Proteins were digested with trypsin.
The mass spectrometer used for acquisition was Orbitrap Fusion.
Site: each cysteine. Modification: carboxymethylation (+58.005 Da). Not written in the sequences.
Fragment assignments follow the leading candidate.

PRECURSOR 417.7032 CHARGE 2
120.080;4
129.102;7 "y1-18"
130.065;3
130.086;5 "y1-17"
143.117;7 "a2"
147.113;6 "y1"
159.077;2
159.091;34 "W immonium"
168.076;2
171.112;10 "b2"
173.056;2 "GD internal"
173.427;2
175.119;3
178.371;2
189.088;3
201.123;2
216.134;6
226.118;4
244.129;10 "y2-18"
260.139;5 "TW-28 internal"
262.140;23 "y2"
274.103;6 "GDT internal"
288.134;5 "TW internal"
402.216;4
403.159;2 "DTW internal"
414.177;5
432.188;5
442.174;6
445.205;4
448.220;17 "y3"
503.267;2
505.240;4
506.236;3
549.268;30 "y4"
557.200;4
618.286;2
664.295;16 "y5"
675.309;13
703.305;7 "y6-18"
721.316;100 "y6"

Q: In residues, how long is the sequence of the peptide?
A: The peptide is 7 residues long.

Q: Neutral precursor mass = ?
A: The m/z less the proton mass (1.00728), all multiplied by 2, is 833.392 Da.

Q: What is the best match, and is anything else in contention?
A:
1. IGDTWS[+27.9949]K, probability 90%

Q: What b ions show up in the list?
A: b2.